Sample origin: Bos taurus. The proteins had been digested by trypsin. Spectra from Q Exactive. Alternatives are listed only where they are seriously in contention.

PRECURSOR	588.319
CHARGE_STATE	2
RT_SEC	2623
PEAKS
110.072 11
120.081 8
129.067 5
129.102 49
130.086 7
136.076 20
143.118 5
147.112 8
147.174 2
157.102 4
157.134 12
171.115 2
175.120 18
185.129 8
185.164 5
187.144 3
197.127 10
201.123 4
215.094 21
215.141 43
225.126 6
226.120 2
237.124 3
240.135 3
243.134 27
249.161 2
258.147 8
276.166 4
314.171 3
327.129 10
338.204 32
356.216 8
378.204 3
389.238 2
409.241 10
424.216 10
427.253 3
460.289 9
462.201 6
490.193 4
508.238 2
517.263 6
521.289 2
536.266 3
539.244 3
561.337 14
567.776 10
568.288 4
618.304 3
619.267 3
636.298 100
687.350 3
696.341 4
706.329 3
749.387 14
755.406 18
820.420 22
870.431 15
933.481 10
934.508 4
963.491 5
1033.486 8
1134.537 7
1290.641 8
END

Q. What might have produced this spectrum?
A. ELLAIPDNYK 99%

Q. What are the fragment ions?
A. 129.10 [y1-H2O], 130.09 [y1-NH3], 136.08 [Y immonium], 147.11 [y1], 157.13 [int LA-CO], 185.13 [int LA], 215.14 [a2], 225.13 [b2-H2O], 243.13 [b2], 327.13 [int PDN], 338.20 [b3-H2O], 356.22 [b3], 409.24 [b4-H2O], 424.22 [y3], 427.25 [b4], 490.19 [int PDNY], 539.24 [y4], 619.27 [y5-NH3], 636.30 [y5], 749.39 [y6], 820.42 [y7]

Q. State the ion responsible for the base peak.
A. The ion y5 accounts for m/z 636.298: the last 5 residues (PDNYK), charge 1+.

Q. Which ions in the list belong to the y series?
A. y1, y3, y4, y5, y6 and y7.